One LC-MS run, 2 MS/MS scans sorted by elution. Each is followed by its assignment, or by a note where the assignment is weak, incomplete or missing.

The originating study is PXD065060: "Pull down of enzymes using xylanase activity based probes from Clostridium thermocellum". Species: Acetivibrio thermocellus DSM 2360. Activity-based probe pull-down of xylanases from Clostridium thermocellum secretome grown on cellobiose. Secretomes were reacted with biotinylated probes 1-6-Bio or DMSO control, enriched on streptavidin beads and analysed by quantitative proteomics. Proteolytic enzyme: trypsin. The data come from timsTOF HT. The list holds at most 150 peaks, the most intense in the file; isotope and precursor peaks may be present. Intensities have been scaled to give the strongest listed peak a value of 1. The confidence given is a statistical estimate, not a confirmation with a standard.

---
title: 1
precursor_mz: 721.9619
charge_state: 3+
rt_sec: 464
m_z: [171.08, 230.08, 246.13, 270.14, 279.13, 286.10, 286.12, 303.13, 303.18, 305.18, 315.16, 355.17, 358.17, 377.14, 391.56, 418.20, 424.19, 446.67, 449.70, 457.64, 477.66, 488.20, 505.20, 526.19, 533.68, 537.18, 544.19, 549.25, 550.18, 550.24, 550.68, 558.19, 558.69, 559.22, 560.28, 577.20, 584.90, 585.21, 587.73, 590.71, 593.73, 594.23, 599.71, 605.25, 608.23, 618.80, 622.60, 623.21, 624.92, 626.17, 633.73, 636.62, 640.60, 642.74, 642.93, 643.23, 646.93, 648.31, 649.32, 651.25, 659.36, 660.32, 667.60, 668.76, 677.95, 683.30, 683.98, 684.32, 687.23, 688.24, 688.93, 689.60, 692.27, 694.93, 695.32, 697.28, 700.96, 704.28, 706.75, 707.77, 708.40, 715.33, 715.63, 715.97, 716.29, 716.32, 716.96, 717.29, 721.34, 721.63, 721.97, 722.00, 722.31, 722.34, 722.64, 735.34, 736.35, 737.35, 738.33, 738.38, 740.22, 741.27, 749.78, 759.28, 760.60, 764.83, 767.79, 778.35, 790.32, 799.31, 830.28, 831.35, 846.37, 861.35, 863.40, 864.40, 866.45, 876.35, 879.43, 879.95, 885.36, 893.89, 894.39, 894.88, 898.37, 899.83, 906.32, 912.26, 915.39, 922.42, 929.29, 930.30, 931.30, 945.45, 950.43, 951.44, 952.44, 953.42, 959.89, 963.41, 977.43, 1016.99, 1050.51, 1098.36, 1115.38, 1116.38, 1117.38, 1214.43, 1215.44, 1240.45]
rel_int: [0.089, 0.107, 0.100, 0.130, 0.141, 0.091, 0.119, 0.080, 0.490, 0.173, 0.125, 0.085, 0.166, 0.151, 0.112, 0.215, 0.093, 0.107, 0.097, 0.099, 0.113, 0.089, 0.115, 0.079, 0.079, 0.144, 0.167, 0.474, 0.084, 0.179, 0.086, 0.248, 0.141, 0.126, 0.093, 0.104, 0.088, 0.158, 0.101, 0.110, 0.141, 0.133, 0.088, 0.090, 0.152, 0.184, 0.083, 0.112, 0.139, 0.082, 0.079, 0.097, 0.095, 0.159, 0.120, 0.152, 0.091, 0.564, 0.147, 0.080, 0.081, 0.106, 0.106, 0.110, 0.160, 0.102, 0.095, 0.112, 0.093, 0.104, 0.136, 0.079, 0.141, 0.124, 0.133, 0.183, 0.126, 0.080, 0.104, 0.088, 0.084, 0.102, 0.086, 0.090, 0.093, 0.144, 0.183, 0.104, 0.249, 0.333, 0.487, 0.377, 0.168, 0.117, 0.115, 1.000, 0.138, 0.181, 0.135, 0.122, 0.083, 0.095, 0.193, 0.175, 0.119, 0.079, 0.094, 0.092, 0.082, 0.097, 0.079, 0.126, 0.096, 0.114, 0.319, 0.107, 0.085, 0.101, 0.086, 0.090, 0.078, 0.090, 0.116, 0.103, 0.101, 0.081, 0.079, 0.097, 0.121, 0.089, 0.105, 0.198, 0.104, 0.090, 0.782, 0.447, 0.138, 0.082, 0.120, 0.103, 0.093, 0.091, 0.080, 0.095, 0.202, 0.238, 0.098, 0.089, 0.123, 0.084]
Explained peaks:
y2+ +QR 303.18
y3+ +D 418.20
y4+ +M 549.25
y5+ +V 648.31
y6+ +S 735.34
y7+ +Q 863.40
y8+ +S 950.43
y15++ 894.39
b2+ +DN 230.08
b3+ +F 377.14
b4+ +Q 505.20
b8+ 929.29
b9+ +W 1115.38
b10+ +V 1214.43
y7-NH3+ 846.37
y12-NH3++ 695.32
y15-H2O++ 885.36
b5-H2O+ 626.17
b6-H2O+ 740.22
b8-NH3+ 912.26
b9-NH3+ 1098.36
parent-NH3+++ 716.29
internal SQS 303.13
internal VSQ 315.16
y5+ M+1 649.32
y6+ M+1 736.35
y7+ M+1 864.40
y8+ M+1 951.44
y8+ M+2 952.44
b9+ M+1 1116.38
b9+ M+2 1117.38
b10+ M+1 1215.44
Suggested sequence: DNFQDNGNWVSQSVMDQR + an aluminium ion in place of three protons (+23.958 Da) (site open) - 0.90
Neutral mass: 2162.864 Da

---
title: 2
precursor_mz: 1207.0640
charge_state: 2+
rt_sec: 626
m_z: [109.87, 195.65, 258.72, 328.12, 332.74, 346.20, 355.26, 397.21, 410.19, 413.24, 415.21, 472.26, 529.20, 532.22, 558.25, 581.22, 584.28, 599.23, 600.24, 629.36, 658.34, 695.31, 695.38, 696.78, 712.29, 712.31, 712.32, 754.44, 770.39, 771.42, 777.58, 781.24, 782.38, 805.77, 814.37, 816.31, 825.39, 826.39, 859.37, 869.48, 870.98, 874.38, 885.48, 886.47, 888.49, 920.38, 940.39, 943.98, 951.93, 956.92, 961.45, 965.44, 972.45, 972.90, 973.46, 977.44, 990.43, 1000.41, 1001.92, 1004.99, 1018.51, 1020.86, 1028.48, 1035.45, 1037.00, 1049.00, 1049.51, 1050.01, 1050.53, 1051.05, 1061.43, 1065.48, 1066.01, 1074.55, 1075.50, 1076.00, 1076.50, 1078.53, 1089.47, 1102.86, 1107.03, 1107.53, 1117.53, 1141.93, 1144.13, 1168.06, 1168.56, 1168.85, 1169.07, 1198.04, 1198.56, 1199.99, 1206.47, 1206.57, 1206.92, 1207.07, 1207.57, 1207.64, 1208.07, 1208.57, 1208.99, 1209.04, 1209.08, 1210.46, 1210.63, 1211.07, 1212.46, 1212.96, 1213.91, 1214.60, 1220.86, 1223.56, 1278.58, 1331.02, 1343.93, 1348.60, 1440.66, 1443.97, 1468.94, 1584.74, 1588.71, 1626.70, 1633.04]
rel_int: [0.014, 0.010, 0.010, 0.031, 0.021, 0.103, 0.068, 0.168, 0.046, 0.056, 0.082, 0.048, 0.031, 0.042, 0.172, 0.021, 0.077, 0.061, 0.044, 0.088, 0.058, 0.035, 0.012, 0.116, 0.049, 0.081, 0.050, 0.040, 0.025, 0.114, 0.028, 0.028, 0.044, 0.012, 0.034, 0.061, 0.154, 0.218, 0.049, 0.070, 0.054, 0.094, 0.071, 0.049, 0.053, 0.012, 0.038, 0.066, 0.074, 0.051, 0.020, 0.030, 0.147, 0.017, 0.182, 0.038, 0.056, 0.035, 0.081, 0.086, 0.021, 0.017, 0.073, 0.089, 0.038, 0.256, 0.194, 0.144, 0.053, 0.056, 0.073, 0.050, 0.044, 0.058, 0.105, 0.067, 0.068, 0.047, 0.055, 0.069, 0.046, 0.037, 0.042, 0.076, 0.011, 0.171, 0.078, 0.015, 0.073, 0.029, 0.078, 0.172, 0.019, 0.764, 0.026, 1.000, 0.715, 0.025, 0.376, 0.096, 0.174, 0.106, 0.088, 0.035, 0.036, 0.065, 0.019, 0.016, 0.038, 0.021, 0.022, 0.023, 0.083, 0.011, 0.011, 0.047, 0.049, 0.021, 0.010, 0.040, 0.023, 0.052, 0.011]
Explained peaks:
y6+ 658.34
y7+ +I 771.42
y11+ 1278.58
y13+ +FY 1588.71
b6+ 599.23
b7+ +L 712.31
b8+ +L 825.39
b9+ +F 972.45
y12-H2O++ 712.32
parent-H2O++ 1198.04
Suggested sequence: EADPDALLFYNDYN(+0.98)IEDLGPK - 0.15; or EADPDALLFYNDYNIEDLGPK via the M+1 peak - 0.10
Neutral mass: 2412.113 Da